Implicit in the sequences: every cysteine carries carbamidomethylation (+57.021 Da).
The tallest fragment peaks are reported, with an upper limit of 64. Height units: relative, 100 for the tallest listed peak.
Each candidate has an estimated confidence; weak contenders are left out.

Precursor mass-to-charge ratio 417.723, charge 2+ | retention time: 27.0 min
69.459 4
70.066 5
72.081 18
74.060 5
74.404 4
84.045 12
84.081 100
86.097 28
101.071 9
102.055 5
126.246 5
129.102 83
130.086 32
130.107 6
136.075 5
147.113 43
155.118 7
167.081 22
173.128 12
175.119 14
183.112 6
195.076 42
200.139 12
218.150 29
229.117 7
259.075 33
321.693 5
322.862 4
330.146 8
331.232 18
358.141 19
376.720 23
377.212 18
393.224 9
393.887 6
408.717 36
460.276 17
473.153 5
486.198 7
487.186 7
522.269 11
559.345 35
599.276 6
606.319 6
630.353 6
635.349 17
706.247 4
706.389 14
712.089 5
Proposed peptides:
1) QM(ox)VELAK: very high, 99%
Formula: C35H63N9O12S
Share of listed intensity explained: 66%
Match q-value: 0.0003
Source protein: 1-pyrroline-5-carboxylate dehydrogenase (rocA, A0ABM5M4L2)
Location: 147-153
Stretches of unproven order: Q1-M2
Marked peaks:
69.459 4 ?
70.066 5 ?
72.081 18 imm. V
74.060 5 ?
74.404 4 ?
84.045 12 imm. E-H2O
84.081 100 imm. K-NH3
86.097 28 imm. L/I
101.071 9 a1+
102.055 5 imm. E
126.246 5 ?
129.102 83 y1-H2O+
130.086 32 y1-NH3+
130.107 6 y1-H2O+ isotope
136.075 5 ?
147.113 43 y1+
155.118 7 ?
167.081 22 ?
173.128 12 ?
175.119 14 ?
183.112 6 ?
195.076 42 ?
200.139 12 y2-H2O+
218.150 29 y2+
229.117 7 int. VE
259.075 33 b2-NH3+
321.693 5 ?
322.862 4 ?
330.146 8 ?
331.232 18 y3+
358.141 19 b3-NH3+
376.720 23 ?
377.212 18 ?
393.224 9 ?
393.887 6 ?
408.717 36 p-H2O++
460.276 17 y4+
473.153 5 ?
486.198 7 b4-H2O+
487.186 7 b4-NH3+
522.269 11 ?
559.345 35 y5+
599.276 6 ?
606.319 6 ?
630.353 6 ?
635.349 17 ?
706.247 4 ?
706.389 14 ?
712.089 5 ?

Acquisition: The sample was obtained from Bacillus atrophaeus ATCC 9372. Sample details: strain: ATCC 9372; material: spores; extract: SDS-PAGE single band, trypsin digest. Digestion enzyme: trypsin. Instrument for these spectra: Q Exactive HF.